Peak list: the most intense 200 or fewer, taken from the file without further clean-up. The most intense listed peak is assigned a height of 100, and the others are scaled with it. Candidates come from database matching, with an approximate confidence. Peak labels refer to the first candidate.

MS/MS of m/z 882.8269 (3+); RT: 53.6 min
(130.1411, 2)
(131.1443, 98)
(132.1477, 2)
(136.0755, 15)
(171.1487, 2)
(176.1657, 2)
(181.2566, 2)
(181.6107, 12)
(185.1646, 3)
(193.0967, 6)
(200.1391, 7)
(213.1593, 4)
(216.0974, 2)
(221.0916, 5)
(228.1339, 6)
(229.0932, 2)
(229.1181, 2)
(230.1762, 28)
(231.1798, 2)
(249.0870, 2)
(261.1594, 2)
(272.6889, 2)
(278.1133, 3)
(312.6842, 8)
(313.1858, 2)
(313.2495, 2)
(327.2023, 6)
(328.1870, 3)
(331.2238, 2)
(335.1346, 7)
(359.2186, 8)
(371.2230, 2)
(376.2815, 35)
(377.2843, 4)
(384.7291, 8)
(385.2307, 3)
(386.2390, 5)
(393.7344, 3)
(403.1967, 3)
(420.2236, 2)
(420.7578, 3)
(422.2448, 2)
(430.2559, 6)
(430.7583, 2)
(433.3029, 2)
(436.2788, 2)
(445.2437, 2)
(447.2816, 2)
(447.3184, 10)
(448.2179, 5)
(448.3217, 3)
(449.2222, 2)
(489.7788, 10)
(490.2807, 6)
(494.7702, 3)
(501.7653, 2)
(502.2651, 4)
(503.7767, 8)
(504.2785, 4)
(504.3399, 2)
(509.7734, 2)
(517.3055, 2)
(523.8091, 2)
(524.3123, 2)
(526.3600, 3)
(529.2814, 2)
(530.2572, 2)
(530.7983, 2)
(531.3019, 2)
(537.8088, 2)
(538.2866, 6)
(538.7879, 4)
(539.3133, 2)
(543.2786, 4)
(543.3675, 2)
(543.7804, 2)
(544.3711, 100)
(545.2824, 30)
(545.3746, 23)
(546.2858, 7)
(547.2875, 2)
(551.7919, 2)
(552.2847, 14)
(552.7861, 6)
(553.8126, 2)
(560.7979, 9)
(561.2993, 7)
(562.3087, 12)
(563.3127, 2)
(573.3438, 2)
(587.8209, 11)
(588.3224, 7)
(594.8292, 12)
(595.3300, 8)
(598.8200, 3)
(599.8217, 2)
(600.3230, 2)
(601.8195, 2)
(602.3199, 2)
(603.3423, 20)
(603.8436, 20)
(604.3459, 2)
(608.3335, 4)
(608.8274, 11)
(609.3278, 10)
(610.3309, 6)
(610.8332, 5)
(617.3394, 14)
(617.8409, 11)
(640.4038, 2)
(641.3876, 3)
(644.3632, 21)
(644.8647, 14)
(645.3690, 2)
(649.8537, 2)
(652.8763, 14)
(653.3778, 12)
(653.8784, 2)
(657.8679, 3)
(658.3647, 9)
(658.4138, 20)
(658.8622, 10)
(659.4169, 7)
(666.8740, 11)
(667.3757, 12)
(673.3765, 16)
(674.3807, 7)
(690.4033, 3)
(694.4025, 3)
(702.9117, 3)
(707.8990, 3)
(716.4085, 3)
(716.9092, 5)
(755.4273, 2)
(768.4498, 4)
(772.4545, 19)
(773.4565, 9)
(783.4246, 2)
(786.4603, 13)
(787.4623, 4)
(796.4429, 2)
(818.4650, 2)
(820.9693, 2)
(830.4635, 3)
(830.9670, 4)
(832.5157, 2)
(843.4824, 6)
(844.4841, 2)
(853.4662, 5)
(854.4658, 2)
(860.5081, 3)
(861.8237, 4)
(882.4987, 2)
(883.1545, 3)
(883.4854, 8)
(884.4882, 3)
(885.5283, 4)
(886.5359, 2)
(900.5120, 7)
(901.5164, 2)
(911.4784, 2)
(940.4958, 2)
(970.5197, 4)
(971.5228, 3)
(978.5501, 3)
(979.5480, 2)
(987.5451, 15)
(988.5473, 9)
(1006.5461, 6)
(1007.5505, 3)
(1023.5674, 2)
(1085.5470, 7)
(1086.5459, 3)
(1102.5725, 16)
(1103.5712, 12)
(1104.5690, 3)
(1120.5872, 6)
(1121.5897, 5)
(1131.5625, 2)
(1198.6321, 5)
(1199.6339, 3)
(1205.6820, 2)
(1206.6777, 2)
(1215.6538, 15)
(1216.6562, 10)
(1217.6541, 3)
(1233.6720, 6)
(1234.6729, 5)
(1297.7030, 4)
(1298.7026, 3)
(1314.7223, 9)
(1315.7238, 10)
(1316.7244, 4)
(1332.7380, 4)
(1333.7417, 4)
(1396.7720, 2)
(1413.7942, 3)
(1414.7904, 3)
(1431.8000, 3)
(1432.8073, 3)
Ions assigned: y1 +K[TMT6plex] at 376.2815, y2 +A at 447.3184, y3 +P at 544.3711, y3(2+) at 272.6889, y4 +N at 658.4138, y5 +N at 772.4545, y6 +Q at 900.5120, y7 +S at 987.5451, y8 +D at 1102.5725, y8(2+) at 551.7919, y9 +L at 1215.6538, y9(2+) at 608.3335, y10 +V at 1314.7223, y10(2+) at 657.8679, y11 +V at 1413.7942, y13(2+) +NL at 820.9693, b4 at 673.3765, b5 +L at 786.4603, b5(2+) at 393.7344, b6 +G at 843.4824, b6(2+) at 422.2448, b7 +Y at 1006.5461, b7(2+) at 503.7767, b8 +N at 1120.5872, b8(2+) at 560.7979, b9 +L at 1233.6720, b9(2+) at 617.3394, b10 +V at 1332.7380, b10(2+) at 666.8740, b11 +V at 1431.8000, b11(2+) at 716.4085, b13(2+) +LD at 830.4635, y3-H2O at 526.3600, y4-H2O at 640.4038, y4-NH3 at 641.3876, y5-NH3 at 755.4273, y7-NH3 at 970.5197, y8-NH3 at 1085.5470, y8-NH3(2+) at 543.2786, y9-NH3 at 1198.6321, y10-NH3 at 1297.7030, y11-NH3 at 1396.7720, y16-H2O(2+) at 978.5501, b4-H2O(2+) at 328.1870, b5-H2O at 768.4498, b5-H2O(2+) at 384.7291, b7-H2O(2+) at 494.7702, b8-NH3(2+) at 552.2847, b9-NH3(2+) at 608.8274, b10-NH3 at 1315.7238, b10-NH3(2+) at 658.3647, b11-NH3(2+) at 707.8990, a9 at 1205.6820, int. LV-CO at 185.1646, int. GY-CO at 193.0967, int. NL-CO at 200.1391, int. LV at 213.1593, int. SQ at 216.0974, int. GY at 221.0916, int. NL at 228.1339, int. NN at 229.0932, int. LD at 229.1181, int. YN at 278.1133, int. NLV at 327.2023, int. GYN at 335.1346, int. LGYN at 448.2179, Imm-Y at 136.0755, reporter ion at 130.1411, reporter ion at 131.1443, reporter ion+i at 132.1477, y1+i at 377.2843, b5-H2O(2+)+i at 385.2307, y2+i at 448.3217, int. LGYN+i at 449.2222, b7(2+)+i at 504.2785, y8-NH3(2+)+i at 543.7804, y3+i at 545.3746, b8-NH3(2+)+i at 552.7861, b8(2+)+i at 561.2993, b9-NH3(2+)+i at 609.3278, b9(2+)+i at 617.8409, b10-NH3(2+)+i at 658.8622, y4+i at 659.4169, b10(2+)+i at 667.3757, b4+i at 674.3807, y5+i at 773.4565, b5+i at 787.4623, b13(2+)+i at 830.9670, b6+i at 844.4841, y6+i at 901.5164, y7-NH3+i at 971.5228, y7+i at 988.5473, b7+i at 1007.5505, y8-NH3+i at 1086.5459, y8+i at 1103.5712, y8+2i at 1104.5690, b8+i at 1121.5897, y9-NH3+i at 1199.6339, a9+i at 1206.6777, y9+i at 1216.6562, y9+2i at 1217.6541, b9+i at 1234.6729, y10-NH3+i at 1298.7026, b10-NH3+i at 1316.7244, b10+i at 1333.7417, y11+i at 1414.7904, b11+i at 1432.8073
Leading candidate: EADK[TMT6plex]LGYNLVVLDSQNNPAK[TMT6plex] [secure]
Modified residues: a TMT 6/10/11-plex tag on K4 and a TMT 6/10/11-plex tag on K20
Calculated monoisotopic mass: 2645.4430 Da
Mass error: +6.0 ppm
Bond coverage: 16 of 19
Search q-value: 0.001
Protein match: Ribose import binding protein RbsB (rbsB, P02925)
Position in protein: 51-70
Measured neutral mass: 2645.459 Da
Order taken from the database: E1-K4

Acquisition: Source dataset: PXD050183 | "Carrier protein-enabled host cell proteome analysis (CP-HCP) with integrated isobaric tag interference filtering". Taxonomy: Escherichia coli. Sample details: strain: DH5-alpha; material: cell lysate digest; medium: LB broth. Proteins were digested with trypsin. MS instrument: Orbitrap Fusion | fragmentation: HCD.